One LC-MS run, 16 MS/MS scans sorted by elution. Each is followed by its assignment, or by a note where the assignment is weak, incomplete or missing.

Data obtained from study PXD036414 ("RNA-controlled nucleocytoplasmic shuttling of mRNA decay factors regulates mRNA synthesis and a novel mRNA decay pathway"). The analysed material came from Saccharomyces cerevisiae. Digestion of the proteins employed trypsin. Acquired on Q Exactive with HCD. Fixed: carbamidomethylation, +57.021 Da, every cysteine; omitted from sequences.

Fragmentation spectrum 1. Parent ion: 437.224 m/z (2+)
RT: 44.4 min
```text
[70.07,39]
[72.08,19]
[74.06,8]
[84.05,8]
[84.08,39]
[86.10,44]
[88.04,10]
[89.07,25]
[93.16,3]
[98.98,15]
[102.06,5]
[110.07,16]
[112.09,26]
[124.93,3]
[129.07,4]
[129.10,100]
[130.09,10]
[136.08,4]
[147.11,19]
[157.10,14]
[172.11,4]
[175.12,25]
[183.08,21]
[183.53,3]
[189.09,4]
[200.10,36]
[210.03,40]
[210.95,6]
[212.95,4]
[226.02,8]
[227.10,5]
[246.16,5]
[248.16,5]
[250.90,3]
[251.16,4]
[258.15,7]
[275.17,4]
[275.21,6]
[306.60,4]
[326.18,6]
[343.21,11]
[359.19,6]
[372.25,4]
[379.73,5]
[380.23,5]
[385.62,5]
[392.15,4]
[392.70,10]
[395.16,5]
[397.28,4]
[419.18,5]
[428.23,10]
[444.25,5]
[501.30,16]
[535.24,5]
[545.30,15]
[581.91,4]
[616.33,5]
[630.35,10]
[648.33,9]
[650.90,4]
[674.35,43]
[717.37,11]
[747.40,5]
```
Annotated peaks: [(175.12, "y1 +R"), (246.16, "y2 +A"), (343.21, "y3 +P"), (444.25, "y4 +T"), (545.30, "y5 +T"), (674.35, "y6 +E"), (200.10, "b2 +AQ"), (326.18, "y3-NH3"), (392.70, "y7-H2O^2"), (183.08, "b2-NH3"), (172.11, "a2"), (70.07, "immonium P"), (74.06, "immonium T"), (84.05, "immonium E-H2O"), (102.06, "immonium E"), (112.09, "immonium R-NH3")]
First choice: AQETTPAR, probability 99%
Modifications: none
Share of listed intensity explained: 33%
Bonds covered: 6 of 7
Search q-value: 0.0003

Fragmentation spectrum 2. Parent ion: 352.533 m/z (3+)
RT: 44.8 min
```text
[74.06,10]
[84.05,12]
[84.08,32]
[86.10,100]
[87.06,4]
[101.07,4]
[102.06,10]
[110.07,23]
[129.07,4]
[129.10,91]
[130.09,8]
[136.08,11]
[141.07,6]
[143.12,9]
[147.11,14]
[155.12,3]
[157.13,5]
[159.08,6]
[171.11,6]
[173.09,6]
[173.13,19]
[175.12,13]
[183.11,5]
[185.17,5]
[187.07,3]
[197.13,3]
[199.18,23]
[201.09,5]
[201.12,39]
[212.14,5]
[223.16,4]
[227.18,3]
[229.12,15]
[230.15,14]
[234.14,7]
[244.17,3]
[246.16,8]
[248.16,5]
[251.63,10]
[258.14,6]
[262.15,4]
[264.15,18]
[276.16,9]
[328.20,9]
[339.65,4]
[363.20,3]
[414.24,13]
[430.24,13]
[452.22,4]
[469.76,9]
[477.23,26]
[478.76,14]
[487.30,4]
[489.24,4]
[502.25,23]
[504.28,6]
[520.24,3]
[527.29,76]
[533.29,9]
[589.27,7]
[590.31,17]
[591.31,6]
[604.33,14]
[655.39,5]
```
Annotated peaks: [(175.12, "y1 +R"), (262.15, "y2 +S"), (430.24, "y4 +PA"), (527.29, "y5 +P"), (264.15, "y5^2"), (655.39, "y6 +K"), (328.20, "y6^2"), (414.24, "y8^2 +AT"), (478.76, "y9^2 +E"), (229.12, "b2 +VE"), (469.76, "y9-H2O^2"), (201.12, "a2"), (74.06, "immonium T"), (84.05, "immonium E-H2O"), (84.08, "immonium K-NH3"), (102.06, "immonium E")]
First choice: VEATKPPASR, probability 99%
Modifications: none
Share of listed intensity explained: 34%
Bonds covered: 7 of 9
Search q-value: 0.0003

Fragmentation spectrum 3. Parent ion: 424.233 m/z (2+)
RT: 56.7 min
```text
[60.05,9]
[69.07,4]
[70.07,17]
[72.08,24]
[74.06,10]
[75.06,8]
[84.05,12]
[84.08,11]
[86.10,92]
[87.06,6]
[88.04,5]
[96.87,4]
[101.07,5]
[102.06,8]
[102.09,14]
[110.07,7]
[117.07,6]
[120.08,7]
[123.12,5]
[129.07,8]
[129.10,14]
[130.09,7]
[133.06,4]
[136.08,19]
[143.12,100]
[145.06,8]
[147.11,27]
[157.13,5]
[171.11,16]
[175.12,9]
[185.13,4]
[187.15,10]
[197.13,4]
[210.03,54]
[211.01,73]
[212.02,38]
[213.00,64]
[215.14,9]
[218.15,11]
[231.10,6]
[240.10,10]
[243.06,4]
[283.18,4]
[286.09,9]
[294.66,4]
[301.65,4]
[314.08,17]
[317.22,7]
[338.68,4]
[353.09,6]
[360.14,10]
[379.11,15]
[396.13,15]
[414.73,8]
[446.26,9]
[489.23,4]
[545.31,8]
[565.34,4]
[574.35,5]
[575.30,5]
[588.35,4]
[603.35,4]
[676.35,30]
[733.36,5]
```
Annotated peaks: [(147.11, "y1 +K"), (574.35, "y5"), (145.06, "b2 +SG"), (129.10, "y1-H2O"), (130.09, "y1-NH3"), (60.05, "a1"), (117.07, "a2"), (84.05, "immonium E-H2O"), (84.08, "immonium K-NH3"), (86.10, "immonium L/I"), (87.06, "immonium N"), (102.06, "immonium E")]
First choice: SGELNSIK, probability 65%

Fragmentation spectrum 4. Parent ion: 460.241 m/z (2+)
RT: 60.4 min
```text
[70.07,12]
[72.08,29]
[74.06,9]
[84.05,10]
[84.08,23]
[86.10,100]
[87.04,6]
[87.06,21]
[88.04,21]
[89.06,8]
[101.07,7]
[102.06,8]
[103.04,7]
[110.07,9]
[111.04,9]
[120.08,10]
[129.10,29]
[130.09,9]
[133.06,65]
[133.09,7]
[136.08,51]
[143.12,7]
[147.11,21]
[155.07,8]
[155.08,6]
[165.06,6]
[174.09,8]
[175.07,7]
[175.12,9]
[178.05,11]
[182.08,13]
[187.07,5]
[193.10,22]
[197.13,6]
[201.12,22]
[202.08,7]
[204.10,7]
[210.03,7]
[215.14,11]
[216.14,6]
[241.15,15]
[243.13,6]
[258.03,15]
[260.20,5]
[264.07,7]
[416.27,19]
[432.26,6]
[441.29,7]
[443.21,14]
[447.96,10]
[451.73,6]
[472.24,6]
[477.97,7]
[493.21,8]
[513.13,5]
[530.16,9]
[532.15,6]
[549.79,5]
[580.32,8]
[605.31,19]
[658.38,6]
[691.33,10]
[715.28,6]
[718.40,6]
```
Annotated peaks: [(147.11, "y1 +K"), (605.31, "y5"), (718.40, "y6 +I"), (202.08, "b2 +NS"), (129.10, "y1-H2O"), (130.09, "y1-NH3"), (87.06, "a1"), (174.09, "a2"), (451.73, "prec-NH3^2"), (84.05, "immonium E-H2O"), (84.08, "immonium K-NH3"), (86.10, "immonium L/I"), (102.06, "immonium E")]
First choice: NSISEIEK, probability 85%
Modifications: none
Share of listed intensity explained: 31%
Bonds covered: 3 of 7
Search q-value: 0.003

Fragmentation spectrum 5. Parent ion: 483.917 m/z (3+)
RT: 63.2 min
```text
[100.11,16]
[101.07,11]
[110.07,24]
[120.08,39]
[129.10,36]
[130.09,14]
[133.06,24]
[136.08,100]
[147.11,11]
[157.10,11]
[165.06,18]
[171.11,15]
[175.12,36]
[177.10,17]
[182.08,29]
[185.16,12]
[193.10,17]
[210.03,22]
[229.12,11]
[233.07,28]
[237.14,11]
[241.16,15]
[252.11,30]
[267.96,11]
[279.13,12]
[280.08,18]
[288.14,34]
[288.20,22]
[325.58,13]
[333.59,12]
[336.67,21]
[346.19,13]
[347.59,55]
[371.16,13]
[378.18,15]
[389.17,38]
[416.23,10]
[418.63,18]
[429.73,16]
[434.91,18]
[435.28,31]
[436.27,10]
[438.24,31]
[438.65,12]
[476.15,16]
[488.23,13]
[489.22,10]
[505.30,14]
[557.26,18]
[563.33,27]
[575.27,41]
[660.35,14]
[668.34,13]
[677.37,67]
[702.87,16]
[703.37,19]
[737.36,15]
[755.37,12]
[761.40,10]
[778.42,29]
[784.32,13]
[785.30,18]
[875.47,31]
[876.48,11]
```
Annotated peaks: [(175.12, "y1 +R"), (288.20, "y2 +L"), (563.33, "y4 +QF"), (677.37, "y5 +N"), (778.42, "y6 +T"), (875.47, "y7 +P"), (438.24, "y7^2"), (252.11, "b2 +NH"), (389.17, "b3 +H"), (488.23, "b4 +V"), (575.27, "b5 +S"), (288.14, "b5^2"), (336.67, "b6^2 +P"), (660.35, "y5-NH3"), (761.40, "y6-NH3"), (429.73, "y7-NH3^2"), (371.16, "b3-H2O"), (557.26, "b5-H2O"), (279.13, "b5-H2O^2"), (755.37, "b7-H2O"), (378.18, "b7-H2O^2"), (237.14, "int HV"), (101.07, "immonium Q"), (110.07, "immonium H"), (120.08, "immonium F")]
First choice: NHHVSPTNQFLR, probability 99%
Modifications: none
Share of listed intensity explained: 45%
Bonds covered: 9 of 11
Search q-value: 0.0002

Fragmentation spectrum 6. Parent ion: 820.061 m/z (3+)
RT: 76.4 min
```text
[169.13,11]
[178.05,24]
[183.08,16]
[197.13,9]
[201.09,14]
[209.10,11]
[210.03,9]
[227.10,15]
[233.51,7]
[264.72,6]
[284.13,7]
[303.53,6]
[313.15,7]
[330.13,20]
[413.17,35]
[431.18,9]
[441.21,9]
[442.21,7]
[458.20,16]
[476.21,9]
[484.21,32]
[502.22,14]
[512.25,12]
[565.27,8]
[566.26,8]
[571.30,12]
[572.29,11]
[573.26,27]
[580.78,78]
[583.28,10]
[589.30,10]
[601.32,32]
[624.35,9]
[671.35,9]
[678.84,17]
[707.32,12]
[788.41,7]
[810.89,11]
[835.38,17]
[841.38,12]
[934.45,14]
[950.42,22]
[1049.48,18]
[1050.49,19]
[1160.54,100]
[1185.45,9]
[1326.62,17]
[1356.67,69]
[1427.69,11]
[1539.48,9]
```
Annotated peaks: [(707.32, "y6"), (835.38, "y7 +Q"), (934.45, "y8 +V"), (1160.54, "y10 +PE"), (580.78, "y10^2"), (1356.67, "y12 +PV"), (678.84, "y12^2"), (1427.69, "y13 +A"), (201.09, "b2 +(+42.01)-SA"), (330.13, "b3 +E"), (431.18, "b4 +T"), (502.22, "b5 +A"), (573.26, "b6 +A"), (183.08, "b2-H2O"), (413.17, "b4-H2O"), (484.21, "b5-H2O"), (841.38, "b9-H2O"), (169.13, "int PV-CO"), (197.13, "int PV"), (227.10, "int PE")]
First choice: (+42.01)-SAETAAANTATAPVPEVQEQESSK, probability 90%
Modifications: acetylation on the N-terminus
Share of listed intensity explained: 60%
Bonds covered: 11 of 23
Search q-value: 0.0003
Looks chimeric with: GPGTYIVSM(+15.99)DPEVEK/2 at m/z 819.39, with b4 313.15, b5 476.21, b6 589.30, y5 601.32, y8 950.42, y9 1049.48

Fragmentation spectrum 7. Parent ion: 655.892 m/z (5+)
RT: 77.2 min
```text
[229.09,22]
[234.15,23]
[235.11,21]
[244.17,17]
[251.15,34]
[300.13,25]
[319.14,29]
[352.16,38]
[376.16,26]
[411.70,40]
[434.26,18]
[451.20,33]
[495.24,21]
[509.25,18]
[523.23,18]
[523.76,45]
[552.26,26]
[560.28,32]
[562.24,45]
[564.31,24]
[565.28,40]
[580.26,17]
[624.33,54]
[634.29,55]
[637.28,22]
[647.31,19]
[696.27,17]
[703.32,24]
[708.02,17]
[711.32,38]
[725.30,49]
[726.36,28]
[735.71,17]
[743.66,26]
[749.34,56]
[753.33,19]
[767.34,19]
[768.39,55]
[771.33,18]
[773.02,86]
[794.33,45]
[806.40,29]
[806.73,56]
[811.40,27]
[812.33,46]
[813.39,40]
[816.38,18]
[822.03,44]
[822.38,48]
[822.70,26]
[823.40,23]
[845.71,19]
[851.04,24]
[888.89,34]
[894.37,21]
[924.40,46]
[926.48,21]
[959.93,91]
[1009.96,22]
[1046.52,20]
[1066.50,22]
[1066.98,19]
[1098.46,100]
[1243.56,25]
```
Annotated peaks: [(234.15, "y2 +SK"), (434.26, "y4 +SL"), (726.36, "y6 +YE"), (813.39, "y7 +S"), (926.48, "y8 +L"), (1243.56, "y11 +DSD"), (888.89, "y16^2"), (924.40, "y17^2 +A"), (959.93, "y18^2 +A"), (711.32, "y20^3 +NV"), (749.34, "y21^3 +N"), (773.02, "y22^3 +A"), (822.03, "y23^3 +F"), (851.04, "y24^3 +S"), (251.15, "b2 +LH"), (565.28, "b6"), (725.30, "b7 +C"), (812.33, "b8 +S"), (794.33, "b8-H2O"), (300.13, "int ANN")]
First choice: LHGAEGCSFANNVAAHDSGHDSDLSYESLSK, probability 99%
Modifications: only the fixed ones
Share of listed intensity explained: 39%
Bonds covered: 16 of 30
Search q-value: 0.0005

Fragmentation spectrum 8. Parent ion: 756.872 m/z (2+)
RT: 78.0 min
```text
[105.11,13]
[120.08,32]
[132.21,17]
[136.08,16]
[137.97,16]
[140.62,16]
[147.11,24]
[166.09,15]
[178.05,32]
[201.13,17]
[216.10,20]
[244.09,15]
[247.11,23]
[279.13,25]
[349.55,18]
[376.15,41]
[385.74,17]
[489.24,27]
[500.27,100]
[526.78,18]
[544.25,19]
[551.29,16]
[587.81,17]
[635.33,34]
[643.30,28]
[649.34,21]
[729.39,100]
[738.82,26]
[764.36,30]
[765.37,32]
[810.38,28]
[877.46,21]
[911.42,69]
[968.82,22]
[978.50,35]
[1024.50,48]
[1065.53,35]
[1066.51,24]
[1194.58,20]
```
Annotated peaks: [(551.29, "y4"), (810.38, "y7 +SGD"), (911.42, "y8 +T"), (1024.50, "y9 +I"), (247.11, "b2 +VM(+15.99)"), (376.15, "b3 +E"), (489.24, "b4 +L"), (136.08, "immonium Y")]
First choice: VM(+15.99)ELITSGDVYNR, probability 99%
Modifications: oxidation on M2
Share of listed intensity explained: 24%
Bonds covered: 6 of 12
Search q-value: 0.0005

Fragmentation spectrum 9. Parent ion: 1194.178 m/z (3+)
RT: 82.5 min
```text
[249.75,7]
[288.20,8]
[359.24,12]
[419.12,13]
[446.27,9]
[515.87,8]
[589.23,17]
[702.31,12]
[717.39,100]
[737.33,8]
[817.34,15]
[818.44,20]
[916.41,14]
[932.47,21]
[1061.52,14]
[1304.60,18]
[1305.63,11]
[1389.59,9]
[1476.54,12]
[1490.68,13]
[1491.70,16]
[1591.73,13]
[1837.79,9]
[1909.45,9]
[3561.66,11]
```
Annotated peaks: [(288.20, "y2 +IR"), (359.24, "y3 +A"), (446.27, "y4 +S"), (717.39, "y7 +PSS"), (818.44, "y8 +T"), (932.47, "y9 +N"), (1061.52, "y10 +E"), (1304.60, "y12 +NE"), (1490.68, "y14 +GE"), (1591.73, "y15 +T"), (589.23, "b5"), (702.31, "b6 +I"), (817.34, "b7 +D"), (916.41, "b8 +V"), (737.33, "y14-NH3^2"), (419.12, "int CEE")]
First choice: VACEEIDVDDELNNEDETGENEENTPSSSAIR, probability 90%
Modifications: only the fixed ones
Share of listed intensity explained: 77%
Bonds covered: 14 of 31
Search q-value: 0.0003

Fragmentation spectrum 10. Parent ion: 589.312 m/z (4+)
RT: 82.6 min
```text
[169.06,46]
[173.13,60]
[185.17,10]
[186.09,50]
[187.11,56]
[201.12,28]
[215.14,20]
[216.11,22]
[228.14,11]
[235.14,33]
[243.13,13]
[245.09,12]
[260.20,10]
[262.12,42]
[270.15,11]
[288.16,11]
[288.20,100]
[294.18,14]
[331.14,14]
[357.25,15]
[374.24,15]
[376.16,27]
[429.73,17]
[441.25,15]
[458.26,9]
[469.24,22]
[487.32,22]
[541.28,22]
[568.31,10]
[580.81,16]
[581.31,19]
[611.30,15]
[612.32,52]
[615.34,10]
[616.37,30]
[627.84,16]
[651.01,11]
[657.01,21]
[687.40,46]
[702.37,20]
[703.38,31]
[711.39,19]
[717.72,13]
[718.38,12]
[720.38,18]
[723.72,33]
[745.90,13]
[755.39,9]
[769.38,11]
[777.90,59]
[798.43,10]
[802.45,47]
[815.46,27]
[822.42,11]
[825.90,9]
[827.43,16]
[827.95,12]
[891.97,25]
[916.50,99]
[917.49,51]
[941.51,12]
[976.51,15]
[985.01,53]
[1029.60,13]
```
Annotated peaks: [(260.20, "y2 +LK"), (374.24, "y3 +N"), (487.32, "y4 +L"), (616.37, "y5 +E"), (687.40, "y6 +A"), (815.46, "y7 +Q"), (916.50, "y8 +T"), (1029.60, "y9 +L"), (827.43, "y14^2"), (891.97, "y15^2 +E"), (941.51, "y16^2 +V"), (985.01, "y17^2 +S"), (657.01, "y17^3"), (723.72, "y19^3 +SL"), (186.09, "b2 +GQ"), (798.43, "y7-NH3"), (976.51, "y17-NH3^2"), (169.06, "b2-NH3"), (825.90, "b15-NH3^2"), (270.15, "int SLS-H2O"), (288.16, "int SLS"), (458.26, "int VETK")]
First choice: GQSLSVETKEHELTQAELNLK, probability 99%
Modifications: none
Share of listed intensity explained: 36%
Bonds covered: 13 of 20
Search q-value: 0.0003

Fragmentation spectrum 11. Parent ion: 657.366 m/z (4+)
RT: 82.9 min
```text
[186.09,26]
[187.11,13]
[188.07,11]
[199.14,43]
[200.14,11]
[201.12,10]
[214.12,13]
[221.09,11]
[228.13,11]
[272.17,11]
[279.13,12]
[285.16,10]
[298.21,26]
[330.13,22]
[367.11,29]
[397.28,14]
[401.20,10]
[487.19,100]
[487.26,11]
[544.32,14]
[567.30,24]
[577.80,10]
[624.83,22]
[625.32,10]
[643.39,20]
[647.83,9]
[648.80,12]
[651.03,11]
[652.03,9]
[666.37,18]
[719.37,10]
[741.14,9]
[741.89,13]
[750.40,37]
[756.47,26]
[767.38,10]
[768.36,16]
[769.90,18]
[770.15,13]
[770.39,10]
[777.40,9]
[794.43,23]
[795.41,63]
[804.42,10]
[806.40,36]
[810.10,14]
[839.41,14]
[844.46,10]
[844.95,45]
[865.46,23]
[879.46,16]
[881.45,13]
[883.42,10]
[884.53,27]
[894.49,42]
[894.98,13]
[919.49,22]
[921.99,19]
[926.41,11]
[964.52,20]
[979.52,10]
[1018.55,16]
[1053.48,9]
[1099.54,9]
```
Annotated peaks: [(272.17, "y2 +PR"), (567.30, "y5 +TGH"), (666.37, "y6 +V"), (794.43, "y7 +Q"), (865.46, "y8 +A"), (964.52, "y9 +V"), (921.99, "y17^2"), (810.10, "y23^3"), (199.14, "b2 +VV"), (298.21, "b3 +V"), (777.40, "y7-NH3"), (1018.55, "y10-NH3")]
First choice: VVVATSLNPPKENELAVAQVTGHPR, probability 90%
Modifications: none
Share of listed intensity explained: 20%
Bonds covered: 9 of 24
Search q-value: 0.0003

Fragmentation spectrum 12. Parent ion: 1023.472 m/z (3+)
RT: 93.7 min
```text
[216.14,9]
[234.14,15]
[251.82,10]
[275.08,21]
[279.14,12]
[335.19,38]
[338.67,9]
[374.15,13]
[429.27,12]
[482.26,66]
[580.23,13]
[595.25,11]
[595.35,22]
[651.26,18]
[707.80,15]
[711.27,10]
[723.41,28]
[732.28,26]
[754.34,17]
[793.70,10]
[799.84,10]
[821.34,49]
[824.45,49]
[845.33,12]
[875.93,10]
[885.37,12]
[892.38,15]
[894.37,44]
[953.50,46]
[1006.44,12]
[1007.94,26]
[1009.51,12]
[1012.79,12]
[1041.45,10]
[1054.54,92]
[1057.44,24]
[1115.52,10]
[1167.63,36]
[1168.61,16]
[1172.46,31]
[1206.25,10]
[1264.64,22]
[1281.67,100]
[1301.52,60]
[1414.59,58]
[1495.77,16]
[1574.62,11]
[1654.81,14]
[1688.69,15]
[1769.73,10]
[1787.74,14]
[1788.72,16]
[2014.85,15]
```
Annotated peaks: [(234.14, "y2 +SK"), (335.19, "y3 +T"), (482.26, "y4 +F"), (595.35, "y5 +I"), (723.41, "y7 +GA"), (824.45, "y8 +T"), (953.50, "y9 +E"), (1054.54, "y10 +T"), (1167.63, "y11 +L"), (1281.67, "y12 +N"), (1654.81, "y15 +CNV"), (754.34, "b7"), (1057.44, "b10 +STD"), (1172.46, "b11 +D"), (1301.52, "b12 +E"), (651.26, "b12^2"), (1414.59, "b13 +L"), (707.80, "b13^2"), (1574.62, "b14 +C"), (1688.69, "b15 +N"), (1787.74, "b16 +V"), (894.37, "b16^2"), (2014.85, "b18 +NL"), (1007.94, "b18^2"), (216.14, "y2-H2O"), (1264.64, "y12-NH3"), (875.93, "y16-NH3^2"), (1769.73, "b16-H2O"), (885.37, "b16-H2O^2"), (275.08, "int CN"), (374.15, "int CNV")]
First choice: VVSHSDESTDDELCNVNLTETGAIFTSK, probability 99%
Modifications: only the fixed ones
Share of listed intensity explained: 75%
Bonds covered: 17 of 27
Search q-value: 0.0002

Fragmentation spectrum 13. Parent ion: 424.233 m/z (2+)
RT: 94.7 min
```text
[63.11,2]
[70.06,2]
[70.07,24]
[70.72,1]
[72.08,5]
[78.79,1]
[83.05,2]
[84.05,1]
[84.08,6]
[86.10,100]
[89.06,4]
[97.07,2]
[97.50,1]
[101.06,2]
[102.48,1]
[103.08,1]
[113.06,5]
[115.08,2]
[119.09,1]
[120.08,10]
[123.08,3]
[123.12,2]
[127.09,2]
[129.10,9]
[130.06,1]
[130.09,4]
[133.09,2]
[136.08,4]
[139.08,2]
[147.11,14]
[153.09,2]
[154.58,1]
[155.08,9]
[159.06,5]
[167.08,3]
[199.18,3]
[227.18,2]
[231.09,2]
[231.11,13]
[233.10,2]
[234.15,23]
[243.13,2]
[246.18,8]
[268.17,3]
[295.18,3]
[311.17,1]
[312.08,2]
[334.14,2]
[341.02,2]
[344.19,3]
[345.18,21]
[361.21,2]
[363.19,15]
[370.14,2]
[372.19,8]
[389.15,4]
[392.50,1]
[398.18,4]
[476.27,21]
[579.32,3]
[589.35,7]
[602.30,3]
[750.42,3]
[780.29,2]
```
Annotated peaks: [(147.11, "y1 +K"), (234.15, "y2 +S"), (363.19, "y3 +E"), (476.27, "y4 +L"), (589.35, "y5 +L"), (295.18, "y5^2"), (372.19, "b3 +(-17.03)-QFL"), (129.10, "y1-H2O"), (130.09, "y1-NH3"), (345.18, "y3-H2O"), (84.05, "a1"), (231.11, "a2"), (344.19, "a3"), (199.18, "int LL-CO"), (227.18, "int LL"), (243.13, "int LE"), (84.08, "immonium K-NH3"), (86.10, "immonium L/I"), (120.08, "immonium F")]
First choice: (-17.03)-QFLLESK, probability 99%
Modifications: cyclisation to pyroglutamate on the N-terminus
Share of listed intensity explained: 65%
Bonds covered: 5 of 6
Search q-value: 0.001

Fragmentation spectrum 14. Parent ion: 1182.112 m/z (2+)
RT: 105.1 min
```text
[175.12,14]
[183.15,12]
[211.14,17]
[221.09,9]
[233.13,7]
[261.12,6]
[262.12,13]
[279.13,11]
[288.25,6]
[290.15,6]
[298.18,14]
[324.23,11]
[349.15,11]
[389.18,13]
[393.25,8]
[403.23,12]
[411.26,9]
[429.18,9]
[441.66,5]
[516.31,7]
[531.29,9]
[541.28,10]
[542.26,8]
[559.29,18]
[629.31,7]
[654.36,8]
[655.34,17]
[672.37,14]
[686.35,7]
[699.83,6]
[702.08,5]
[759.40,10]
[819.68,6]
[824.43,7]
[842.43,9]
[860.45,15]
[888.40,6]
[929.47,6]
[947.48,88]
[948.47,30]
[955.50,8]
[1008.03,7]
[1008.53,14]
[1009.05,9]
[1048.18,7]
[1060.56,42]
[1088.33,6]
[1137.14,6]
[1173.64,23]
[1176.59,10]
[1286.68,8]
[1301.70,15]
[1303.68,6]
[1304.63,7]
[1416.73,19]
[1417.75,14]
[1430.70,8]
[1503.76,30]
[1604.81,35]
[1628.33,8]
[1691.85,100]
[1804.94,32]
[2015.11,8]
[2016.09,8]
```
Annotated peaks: [(175.12, "y1 +R"), (290.15, "y2 +D"), (403.23, "y3 +L"), (516.31, "y4 +L"), (1060.56, "y9"), (1173.64, "y10 +L"), (1301.70, "y11 +Q"), (1691.85, "y15"), (1804.94, "y16 +I"), (1008.03, "y18^2 +PI"), (262.12, "b2 +FN"), (349.15, "b3 +S"), (559.29, "b5 +PI"), (672.37, "b6 +I"), (759.40, "b7 +S"), (860.45, "b8 +T"), (947.48, "b9 +S"), (1416.73, "b13"), (1503.76, "b14 +S"), (1604.81, "b15 +T"), (429.18, "b4-NH3"), (541.28, "b5-H2O"), (542.26, "b5-NH3"), (654.36, "b6-H2O"), (655.34, "b6-NH3"), (842.43, "b8-H2O"), (929.47, "b9-H2O"), (531.29, "a5"), (183.15, "int PI-CO"), (211.14, "int PI"), (298.18, "int SPI"), (324.23, "int PII"), (411.26, "int SPII"), (1008.53, "y18^2+i")]
First choice: FNSPIISTSDQLISTNELLDR, probability 99%
Modifications: none
Share of listed intensity explained: 72%
Bonds covered: 17 of 20
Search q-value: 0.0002

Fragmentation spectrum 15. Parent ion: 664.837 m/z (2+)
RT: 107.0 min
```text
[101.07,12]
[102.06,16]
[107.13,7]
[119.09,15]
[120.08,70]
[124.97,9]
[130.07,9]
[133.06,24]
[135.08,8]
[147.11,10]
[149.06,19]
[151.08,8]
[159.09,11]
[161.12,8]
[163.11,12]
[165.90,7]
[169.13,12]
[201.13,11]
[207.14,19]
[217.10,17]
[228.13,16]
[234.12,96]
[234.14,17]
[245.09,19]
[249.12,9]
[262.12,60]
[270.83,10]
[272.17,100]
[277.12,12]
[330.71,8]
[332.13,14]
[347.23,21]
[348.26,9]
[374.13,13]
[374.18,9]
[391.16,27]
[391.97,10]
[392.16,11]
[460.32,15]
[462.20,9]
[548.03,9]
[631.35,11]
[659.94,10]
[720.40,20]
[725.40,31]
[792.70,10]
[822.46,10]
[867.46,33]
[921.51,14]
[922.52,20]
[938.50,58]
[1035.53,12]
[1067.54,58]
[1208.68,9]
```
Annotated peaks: [(147.11, "y1 +K"), (234.14, "y2 +S"), (347.23, "y3 +L"), (460.32, "y4 +L"), (720.40, "y6 +EM"), (867.46, "y7 +F"), (938.50, "y8 +A"), (1067.54, "y9 +E"), (262.12, "b2 +NF"), (391.16, "b3 +E"), (462.20, "b4 +A"), (245.09, "b2-NH3"), (374.13, "b3-NH3"), (234.12, "a2"), (201.13, "int LS"), (249.12, "int FE-CO"), (277.12, "int FE"), (374.18, "int EML"), (102.06, "immonium E"), (120.08, "immonium F")]
First choice: NFEAFEMLLSK, probability 90%
Modifications: none
Share of listed intensity explained: 53%
Bonds covered: 8 of 10
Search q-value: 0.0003

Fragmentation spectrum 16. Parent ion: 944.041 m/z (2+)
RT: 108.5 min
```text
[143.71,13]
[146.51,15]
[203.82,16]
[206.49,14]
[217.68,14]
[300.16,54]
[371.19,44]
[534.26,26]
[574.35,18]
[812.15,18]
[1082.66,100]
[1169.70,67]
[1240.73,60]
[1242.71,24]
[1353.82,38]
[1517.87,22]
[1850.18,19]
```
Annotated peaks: [(574.35, "y6"), (1082.66, "y12"), (1169.70, "y13 +S"), (1240.73, "y14 +A"), (1353.82, "y15 +L"), (300.16, "b3 +DAL"), (371.19, "b4 +A"), (534.26, "b5 +Y")]
First choice: DALAYLASPAVVAASAVLGK, probability 90%
Modifications: none
Share of listed intensity explained: 72%
Bonds covered: 7 of 19
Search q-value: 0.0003